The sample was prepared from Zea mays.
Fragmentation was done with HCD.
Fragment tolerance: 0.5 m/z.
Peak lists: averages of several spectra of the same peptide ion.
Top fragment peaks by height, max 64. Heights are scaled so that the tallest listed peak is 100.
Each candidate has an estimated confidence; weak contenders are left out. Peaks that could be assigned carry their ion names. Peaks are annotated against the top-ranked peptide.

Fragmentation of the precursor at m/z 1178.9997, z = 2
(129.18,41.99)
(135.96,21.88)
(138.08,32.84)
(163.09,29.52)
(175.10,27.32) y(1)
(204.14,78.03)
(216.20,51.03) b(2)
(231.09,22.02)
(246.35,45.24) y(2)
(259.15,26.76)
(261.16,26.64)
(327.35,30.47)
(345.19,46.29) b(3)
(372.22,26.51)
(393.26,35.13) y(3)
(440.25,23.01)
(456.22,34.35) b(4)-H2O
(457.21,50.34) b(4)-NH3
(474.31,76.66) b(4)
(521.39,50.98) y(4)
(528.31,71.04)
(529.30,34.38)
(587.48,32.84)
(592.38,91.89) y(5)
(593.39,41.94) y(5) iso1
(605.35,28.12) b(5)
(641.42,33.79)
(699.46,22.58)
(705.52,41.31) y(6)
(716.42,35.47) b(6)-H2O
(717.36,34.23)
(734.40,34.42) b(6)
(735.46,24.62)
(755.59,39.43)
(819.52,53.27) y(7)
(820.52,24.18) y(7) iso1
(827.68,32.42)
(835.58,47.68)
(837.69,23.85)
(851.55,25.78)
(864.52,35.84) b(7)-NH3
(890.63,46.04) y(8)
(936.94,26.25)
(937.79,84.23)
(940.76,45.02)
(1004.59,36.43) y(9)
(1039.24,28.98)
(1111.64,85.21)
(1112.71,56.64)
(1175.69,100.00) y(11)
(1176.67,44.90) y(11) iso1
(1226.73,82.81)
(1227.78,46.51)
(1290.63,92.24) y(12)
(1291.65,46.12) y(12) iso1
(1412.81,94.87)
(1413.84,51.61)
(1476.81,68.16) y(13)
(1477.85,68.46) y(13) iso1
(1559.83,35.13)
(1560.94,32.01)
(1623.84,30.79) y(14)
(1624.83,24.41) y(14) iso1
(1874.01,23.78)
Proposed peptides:
  NTEEMEFWDGNNANIAQM(+15.99)AR (very high)
Modified residues: oxidation on M18
Molecular formula: C97H145N29O36S2
Calculated mass: 2355.9848 Da
Cleavages seen: 17 of 19